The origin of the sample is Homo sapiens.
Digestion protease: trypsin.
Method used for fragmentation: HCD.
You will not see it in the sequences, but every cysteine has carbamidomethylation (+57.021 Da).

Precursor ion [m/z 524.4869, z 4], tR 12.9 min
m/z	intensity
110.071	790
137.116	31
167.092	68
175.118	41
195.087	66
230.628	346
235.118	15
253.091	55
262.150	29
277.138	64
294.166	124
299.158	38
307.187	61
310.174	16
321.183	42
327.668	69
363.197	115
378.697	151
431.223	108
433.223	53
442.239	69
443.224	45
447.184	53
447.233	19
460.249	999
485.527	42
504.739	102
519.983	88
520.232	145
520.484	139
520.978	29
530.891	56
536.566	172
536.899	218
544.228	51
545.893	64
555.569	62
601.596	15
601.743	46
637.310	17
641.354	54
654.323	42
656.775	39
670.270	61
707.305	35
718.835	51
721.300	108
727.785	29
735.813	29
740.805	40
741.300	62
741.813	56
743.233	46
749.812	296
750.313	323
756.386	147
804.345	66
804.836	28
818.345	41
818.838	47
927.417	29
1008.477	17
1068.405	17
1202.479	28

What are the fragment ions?
imm(H) = 110.071; int(GH-CO) = 167.092; y1 = 175.118; int(GH) = 195.087; y4 2+ = 230.628; int(HP) = 235.118; int(DH) = 253.091; y2 = 262.150; b2-NH3 = 277.138; b2 = 294.166; y5 2+ = 299.158; b5 2+ = 321.183; y6 2+ = 327.668; y3 = 363.197; b6 2+ = 378.697; b3 = 431.223; y4-H2O = 442.239; y4-NH3 = 443.224; y12 3+ = 447.184; y4 = 460.249; y13 3+ = 485.527; b8 2+ = 504.739; prec-H2O 4+ = 519.983; prec-NH3 4+ = 520.232; prec-NH3 4+ 13C = 520.484; y10 2+ = 544.228; b14 3+ = 545.893; y15 3+ = 555.569; y11 2+ = 601.743; b5 = 641.354; y6 = 654.323; b11 2+ = 656.775; y12 2+ = 670.270; b12 2+ = 721.300; y13 2+ = 727.785; b13-H2O 2+ = 740.805; b13-NH3 2+ = 741.300; b13 2+ = 749.812; b13 2+ 13C = 750.313; b6 = 756.386; b14 2+ = 818.345; y9 = 927.417; b8 = 1008.477; y11 = 1202.479

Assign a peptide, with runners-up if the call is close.
HRHPLDHDCSGEGHPTSR 99%